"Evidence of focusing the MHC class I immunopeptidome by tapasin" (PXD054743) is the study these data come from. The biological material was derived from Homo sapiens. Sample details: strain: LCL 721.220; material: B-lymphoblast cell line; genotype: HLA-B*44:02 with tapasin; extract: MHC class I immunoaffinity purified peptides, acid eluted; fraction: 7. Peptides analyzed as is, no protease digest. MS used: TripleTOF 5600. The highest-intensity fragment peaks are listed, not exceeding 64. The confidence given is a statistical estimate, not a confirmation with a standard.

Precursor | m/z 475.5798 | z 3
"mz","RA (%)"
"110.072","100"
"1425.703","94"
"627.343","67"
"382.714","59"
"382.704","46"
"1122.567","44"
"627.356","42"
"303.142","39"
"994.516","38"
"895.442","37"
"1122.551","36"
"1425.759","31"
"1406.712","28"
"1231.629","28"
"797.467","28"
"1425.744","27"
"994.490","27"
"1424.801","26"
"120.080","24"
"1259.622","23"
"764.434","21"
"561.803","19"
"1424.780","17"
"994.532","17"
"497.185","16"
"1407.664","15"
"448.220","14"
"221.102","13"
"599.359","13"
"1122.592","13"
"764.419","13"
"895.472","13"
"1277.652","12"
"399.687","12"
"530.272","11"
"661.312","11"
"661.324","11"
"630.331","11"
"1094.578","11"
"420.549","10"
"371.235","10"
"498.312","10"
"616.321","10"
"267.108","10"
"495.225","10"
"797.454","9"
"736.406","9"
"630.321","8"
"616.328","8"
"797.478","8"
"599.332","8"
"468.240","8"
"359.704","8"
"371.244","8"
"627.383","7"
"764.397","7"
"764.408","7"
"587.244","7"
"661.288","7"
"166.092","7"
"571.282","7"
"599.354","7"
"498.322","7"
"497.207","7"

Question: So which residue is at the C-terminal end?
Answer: Phenylalanine, i.e. F.

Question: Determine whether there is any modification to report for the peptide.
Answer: No modification to report.

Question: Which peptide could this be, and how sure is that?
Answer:
* REIVEHMVQHF - 99%

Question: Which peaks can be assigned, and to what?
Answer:
- 110.072: imm(H)
- 627.343: b5
- 382.704: b6(2+)
- 1122.567: b9
- 303.142: y2
- 994.516: b8
- 895.442: b7
- 1122.551: y9-NH3
- 1231.629: a10
- 120.080: imm(F)
- 1259.622: b10
- 448.220: b7(2+)
- 399.687: y6(2+)
- 530.272: y4
- 661.312: y5
- 1094.578: a9
- 498.312: b4
- 267.108: internal-EH
- 736.406: a6
- 630.321: b10(2+)
- 371.244: a3
- 764.408: b6

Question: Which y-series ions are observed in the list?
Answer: y2, y4, y5 and y6.

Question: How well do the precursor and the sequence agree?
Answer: Calculation gives m/z 475.5750, hence an error of +10.2 ppm.

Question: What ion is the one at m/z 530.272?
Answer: At m/z 530.272 the ion is y4, which denotes the last 4 residues (VQHF), charge 1+.

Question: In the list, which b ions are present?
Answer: b4, b5, b6, b7, b8, b9 and b10.